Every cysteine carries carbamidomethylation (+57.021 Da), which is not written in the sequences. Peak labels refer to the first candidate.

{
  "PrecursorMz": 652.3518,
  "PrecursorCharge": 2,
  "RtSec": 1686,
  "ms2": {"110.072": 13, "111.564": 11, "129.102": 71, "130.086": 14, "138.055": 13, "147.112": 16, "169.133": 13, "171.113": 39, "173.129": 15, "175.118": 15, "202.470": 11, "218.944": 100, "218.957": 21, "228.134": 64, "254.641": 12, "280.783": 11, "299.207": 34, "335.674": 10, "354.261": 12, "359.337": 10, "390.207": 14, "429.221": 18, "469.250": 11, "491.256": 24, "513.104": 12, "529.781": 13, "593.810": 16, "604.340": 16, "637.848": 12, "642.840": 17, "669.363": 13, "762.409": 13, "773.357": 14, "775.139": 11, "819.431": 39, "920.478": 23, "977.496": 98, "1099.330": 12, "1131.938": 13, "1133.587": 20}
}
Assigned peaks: b2 at 171.113, y1 at 175.118, b3 at 228.134, y4 at 390.207, y5 at 491.256, y12-H2O++ at 529.781, y14-H2O++ at 593.810, y6 at 604.340, y8 at 762.409, y9 at 819.431, y10 at 920.478, y11 at 977.496, y13 at 1133.587
Peptide call: VAGVGTGGTITGTGR, probability 99%
Mods: none
Elemental formula: C53H94N18O20
Calculated mass: 1302.6892 Da
Precursor mass error: -0.1 ppm
Intensity explained: 43%
Bonds covered: 10 of 14
Observed mass: 1302.689 Da
Specificity: one end was not made by the enzyme
Order taken from the database: V1-A2, G8-T9, G12-G14

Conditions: Protein digestion was performed with trypsin. Spectra from Q Exactive, fragmentation method HCD.